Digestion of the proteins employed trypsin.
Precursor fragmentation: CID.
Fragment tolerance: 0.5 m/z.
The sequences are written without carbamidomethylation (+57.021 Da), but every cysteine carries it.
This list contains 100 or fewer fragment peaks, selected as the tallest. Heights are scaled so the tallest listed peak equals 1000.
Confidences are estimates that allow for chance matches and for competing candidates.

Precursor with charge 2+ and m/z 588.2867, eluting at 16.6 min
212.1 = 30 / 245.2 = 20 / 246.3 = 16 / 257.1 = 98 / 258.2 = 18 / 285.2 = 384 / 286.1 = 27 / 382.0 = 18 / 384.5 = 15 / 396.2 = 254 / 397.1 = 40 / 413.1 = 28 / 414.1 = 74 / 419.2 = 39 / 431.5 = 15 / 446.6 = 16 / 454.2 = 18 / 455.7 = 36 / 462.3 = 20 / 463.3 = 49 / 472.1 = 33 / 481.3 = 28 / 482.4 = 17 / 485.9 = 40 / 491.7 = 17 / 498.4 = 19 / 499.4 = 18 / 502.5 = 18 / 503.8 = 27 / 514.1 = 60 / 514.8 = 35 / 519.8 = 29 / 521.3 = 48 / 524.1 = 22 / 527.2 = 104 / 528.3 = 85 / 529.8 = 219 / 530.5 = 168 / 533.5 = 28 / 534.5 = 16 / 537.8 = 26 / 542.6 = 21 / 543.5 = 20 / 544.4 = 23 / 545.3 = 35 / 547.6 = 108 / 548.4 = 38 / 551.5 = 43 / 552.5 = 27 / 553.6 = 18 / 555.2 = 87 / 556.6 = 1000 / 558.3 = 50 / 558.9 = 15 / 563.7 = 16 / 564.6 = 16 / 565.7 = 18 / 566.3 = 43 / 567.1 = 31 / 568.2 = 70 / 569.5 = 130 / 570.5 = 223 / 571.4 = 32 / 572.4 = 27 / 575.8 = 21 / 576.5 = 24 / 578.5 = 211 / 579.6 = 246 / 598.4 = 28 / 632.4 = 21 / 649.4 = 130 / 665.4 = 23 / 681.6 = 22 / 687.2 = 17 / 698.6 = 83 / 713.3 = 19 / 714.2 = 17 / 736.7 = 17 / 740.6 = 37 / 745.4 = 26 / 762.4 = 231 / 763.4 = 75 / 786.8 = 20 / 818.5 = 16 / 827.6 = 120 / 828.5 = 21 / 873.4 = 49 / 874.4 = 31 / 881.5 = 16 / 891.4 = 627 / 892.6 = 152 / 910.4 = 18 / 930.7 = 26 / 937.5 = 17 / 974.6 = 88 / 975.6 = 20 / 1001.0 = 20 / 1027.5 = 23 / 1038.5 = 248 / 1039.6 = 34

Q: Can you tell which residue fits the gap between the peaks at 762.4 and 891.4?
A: With a residue mass of 129.0, glutamate (E) matches the gap of 129.0.

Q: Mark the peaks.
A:
  578.5 y5
  649.4 y6 +A
  762.4 y7 +L
  891.4 y8 +E
  1038.5 y9 +F
  285.2 b2 +HF
  527.2 b4 +EL
  598.4 b5 +A
  632.4 y6-17
  396.2 b3-18
  257.1 a2
  579.6 prec-18^2
  397.1 b3-18 13C
  763.4 y7 13C
  892.6 y8 13C
  1039.6 y9 13C

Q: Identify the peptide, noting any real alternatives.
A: HFELAM[Oxidation]QGAR
Confidence: almost certain